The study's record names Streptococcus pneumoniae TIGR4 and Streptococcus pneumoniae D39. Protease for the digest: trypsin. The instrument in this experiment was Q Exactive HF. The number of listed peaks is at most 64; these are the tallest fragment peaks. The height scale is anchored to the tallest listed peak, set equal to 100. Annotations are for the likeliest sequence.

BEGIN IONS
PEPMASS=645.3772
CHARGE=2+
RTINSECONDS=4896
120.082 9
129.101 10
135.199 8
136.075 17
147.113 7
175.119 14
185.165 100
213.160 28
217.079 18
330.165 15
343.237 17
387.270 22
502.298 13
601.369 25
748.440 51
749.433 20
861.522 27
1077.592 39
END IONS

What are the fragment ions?
mz,ion
120.08,imm F
175.12,y1
185.17,a2
213.16,b2
330.17,int ISE
387.27,y3
502.30,y4
601.37,y5
748.44,y6
861.52,y7
1077.59,y9

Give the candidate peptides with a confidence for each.
VISEIFVDVIR
Confidence: 0.99

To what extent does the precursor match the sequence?
Theoretical m/z 645.3768; mass error +0.6 ppm.

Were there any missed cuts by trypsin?
None present.